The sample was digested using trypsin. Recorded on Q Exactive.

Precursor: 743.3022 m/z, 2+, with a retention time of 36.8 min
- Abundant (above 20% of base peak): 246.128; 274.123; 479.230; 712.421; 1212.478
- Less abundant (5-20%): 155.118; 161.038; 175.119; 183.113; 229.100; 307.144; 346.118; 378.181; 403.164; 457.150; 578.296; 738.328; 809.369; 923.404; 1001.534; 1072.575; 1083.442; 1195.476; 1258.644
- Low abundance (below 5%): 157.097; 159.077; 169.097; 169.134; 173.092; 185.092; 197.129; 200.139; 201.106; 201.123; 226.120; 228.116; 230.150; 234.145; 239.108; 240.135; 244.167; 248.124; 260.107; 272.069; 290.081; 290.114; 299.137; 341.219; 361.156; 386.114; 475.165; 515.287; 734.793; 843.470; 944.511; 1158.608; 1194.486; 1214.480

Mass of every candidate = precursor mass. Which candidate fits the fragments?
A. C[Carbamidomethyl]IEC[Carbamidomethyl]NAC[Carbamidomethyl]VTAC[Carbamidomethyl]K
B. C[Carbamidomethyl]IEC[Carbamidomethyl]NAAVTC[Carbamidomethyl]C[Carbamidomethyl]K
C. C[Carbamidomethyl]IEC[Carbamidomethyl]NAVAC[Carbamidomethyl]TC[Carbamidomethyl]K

A

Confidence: secure
Ions assigned:
173.09,int. TA
183.11,int. VT-H2O
201.12,int. VT
246.13,a2
260.11,int. C[Carbamidomethyl]V
272.07,int. EC[Carbamidomethyl]-H2O
274.12,b2
290.08,int. EC[Carbamidomethyl]
290.11,y2-NH3
307.14,y2
346.12,int. C[Carbamidomethyl]NA
361.16,y3-NH3
378.18,y3
403.16,b3
475.17,int. EC[Carbamidomethyl]NA
479.23,y4
578.30,y5
734.79,parent-NH3++
738.33,y6
809.37,y7
923.40,y8
1083.44,y9
1194.49,y10-H2O
1212.48,y10